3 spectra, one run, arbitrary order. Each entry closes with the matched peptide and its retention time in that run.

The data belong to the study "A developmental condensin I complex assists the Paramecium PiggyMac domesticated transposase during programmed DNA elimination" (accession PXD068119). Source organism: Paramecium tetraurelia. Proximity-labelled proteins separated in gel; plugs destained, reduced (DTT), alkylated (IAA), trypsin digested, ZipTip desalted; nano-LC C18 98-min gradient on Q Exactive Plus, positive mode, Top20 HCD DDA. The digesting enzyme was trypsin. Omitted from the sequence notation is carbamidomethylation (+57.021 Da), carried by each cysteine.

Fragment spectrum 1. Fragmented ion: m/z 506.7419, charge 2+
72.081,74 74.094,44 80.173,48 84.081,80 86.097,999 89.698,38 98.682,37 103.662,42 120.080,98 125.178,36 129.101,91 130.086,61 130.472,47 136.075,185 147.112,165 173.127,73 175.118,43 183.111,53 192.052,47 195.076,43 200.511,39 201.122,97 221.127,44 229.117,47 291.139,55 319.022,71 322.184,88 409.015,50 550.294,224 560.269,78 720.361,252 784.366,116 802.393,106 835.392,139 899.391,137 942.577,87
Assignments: 175.12: y1, 322.18: y2, 550.29: y4, 784.37: y6, 899.39: y7, 229.12: b2, 720.36: y6-CH4SO, 835.39: y7-CH4SO, 201.12: a2, 72.08: imm V, 86.10: imm L/I, 120.08: imm F
Suggested sequence: IDSM[Oxidation]VEFR, near certain, 98%
tR = 33.1 min

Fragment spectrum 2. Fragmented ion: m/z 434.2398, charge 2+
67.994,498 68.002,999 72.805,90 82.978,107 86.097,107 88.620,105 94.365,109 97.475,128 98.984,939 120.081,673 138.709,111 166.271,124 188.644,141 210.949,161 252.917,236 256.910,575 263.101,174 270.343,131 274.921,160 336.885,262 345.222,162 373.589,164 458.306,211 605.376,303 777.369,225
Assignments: 345.22: y3, 458.31: y4, 605.38: y5, 263.10: b2, 86.10: imm L/I, 120.08: imm F
Suggested sequence: FDFLIGR, very likely, 90%
tR = 65.7 min

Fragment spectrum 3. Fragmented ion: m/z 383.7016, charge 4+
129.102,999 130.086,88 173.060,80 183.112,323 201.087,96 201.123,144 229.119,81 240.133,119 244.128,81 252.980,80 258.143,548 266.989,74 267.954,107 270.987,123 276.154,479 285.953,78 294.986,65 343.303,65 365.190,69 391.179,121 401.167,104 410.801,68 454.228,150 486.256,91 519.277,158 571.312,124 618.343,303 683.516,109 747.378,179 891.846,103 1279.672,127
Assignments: 276.15: y2, 391.18: y3, 519.28: y4, 618.34: y5, 747.38: y6, 486.26: b4, 571.31: b10²⁺, 129.10: y1-H2O, 130.09: y1-NH3, 258.14: y2-H2O, 365.19: y6-H2O²⁺, 201.09: int AE, 201.12: int EV-CO, 229.12: int EV, 244.13: int KD
Suggested sequence: LKEDAEVEVKDEK, near certain, 99%
tR = 13.0 min